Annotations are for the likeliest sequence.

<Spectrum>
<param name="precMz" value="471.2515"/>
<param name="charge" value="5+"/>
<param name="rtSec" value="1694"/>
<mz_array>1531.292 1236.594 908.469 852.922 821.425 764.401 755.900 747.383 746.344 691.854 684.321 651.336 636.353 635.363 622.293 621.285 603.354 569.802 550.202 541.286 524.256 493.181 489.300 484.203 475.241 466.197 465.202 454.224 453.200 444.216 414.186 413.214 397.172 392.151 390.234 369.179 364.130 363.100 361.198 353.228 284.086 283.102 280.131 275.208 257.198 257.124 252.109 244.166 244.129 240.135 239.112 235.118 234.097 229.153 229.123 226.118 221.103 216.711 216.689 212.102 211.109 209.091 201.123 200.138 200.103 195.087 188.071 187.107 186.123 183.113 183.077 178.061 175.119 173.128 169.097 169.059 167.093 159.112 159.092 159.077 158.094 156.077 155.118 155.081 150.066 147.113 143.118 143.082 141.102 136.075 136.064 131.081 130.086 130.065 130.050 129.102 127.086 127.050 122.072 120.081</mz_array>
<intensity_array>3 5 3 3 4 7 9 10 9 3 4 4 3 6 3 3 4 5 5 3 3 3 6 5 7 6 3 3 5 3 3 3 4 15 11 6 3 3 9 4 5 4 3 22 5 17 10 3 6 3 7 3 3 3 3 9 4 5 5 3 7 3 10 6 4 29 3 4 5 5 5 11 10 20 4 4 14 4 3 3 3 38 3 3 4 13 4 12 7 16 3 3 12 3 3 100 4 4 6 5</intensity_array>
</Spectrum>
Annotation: 147.11 (y1); 275.21 (y2); 390.23 (y3); 489.30 (y4); 603.35 (y5); 755.90 (y14^2); 143.08 (b2); 129.10 (y1-H2O); 130.09 (y1-NH3); 257.20 (y2-H2O); 187.11 (y3-NH3^2); 747.38 (y14-NH3^2); 413.21 (b9-NH3^2)
Matches:
1. AAQGDLSAKPVRAPNEGSNVDKK (prob. 90%)
Modifications: none | Monoisotopic mass: 2351.2193 Da | Mass error: +0.8 ppm | Bonds covered: 7 of 22 | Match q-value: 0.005 | Neutral mass: 2351.221 Da

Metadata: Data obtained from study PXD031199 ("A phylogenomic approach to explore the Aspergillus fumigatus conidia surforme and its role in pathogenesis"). Experimental condition: material: conidial surface peptides (trypsin shaving); medium: potato dextrose agar. The protein sample was treated with trypsin for digestion. For these measurements the instrument was Q Exactive HF.